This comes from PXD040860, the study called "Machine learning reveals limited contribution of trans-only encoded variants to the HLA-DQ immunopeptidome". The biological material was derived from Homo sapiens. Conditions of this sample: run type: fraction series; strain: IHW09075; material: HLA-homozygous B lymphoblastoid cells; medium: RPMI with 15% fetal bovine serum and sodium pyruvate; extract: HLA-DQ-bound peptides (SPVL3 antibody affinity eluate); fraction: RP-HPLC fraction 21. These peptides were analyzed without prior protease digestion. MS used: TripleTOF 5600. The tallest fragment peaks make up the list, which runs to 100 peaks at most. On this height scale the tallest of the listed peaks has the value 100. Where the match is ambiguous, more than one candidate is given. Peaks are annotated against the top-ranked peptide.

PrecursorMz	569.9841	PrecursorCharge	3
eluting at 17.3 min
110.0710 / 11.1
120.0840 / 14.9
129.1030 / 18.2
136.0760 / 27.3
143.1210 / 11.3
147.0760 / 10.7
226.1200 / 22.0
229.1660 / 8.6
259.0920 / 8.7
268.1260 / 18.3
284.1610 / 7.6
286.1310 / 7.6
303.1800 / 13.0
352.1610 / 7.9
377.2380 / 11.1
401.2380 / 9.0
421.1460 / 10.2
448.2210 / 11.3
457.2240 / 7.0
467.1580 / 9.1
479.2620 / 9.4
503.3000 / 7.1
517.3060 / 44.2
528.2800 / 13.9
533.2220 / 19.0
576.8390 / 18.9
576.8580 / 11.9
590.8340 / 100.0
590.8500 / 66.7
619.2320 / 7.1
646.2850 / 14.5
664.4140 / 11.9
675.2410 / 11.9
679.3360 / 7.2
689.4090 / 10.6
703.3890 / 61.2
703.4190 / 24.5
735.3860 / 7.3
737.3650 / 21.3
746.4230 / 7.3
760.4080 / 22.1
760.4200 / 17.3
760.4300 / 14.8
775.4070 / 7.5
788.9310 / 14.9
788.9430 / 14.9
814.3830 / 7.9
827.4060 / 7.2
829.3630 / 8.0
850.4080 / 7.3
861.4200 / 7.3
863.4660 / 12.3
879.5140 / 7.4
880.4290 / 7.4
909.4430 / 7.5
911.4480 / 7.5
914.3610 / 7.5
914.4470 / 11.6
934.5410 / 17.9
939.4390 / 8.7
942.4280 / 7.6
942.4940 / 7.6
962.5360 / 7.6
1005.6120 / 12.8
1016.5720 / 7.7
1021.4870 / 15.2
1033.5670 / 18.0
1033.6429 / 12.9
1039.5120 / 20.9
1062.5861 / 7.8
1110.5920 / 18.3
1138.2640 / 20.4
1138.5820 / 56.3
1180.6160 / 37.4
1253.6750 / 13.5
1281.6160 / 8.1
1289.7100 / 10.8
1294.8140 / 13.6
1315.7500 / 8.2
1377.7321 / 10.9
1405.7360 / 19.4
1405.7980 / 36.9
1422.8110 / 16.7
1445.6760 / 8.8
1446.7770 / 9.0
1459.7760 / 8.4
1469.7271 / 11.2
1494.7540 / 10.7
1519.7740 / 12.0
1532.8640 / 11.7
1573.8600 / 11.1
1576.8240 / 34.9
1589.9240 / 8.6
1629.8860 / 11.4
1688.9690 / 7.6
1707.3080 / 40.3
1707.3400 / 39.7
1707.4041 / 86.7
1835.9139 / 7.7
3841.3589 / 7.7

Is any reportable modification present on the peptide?
Negative.

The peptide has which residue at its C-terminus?
The residue is leucine or isoleucine (L/I).

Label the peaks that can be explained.
- y5, 528.28
- b7, 863.47
- b8 +A, 934.54
- b9 +V, 1033.57
- b9++, 517.31
- b10 +F, 1180.62
- b10++, 590.83
- b12 +PQ, 1405.80
- b12++, 703.39
- b13 +N, 1519.77
- b13++, 760.41
- b14 +G, 1576.82
- b14++, 788.93
- y3-NH3, 286.13
- b9-NH3, 1016.57

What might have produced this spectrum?
LPRPRDQAVFPQNGL
Estimated probability: 0.99

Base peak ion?
The peak at m/z 590.8340 belongs to b10++, i.e. the first 10 residues (LPRPRDQAVF), charge 2+.

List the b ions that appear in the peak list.
b7, b8, b9, b10, b12, b13 and b14.

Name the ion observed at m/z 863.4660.
m/z 863.4660 is b7: the first 7 residues (LPRPRDQ), charge 1+.

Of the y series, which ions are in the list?
y5.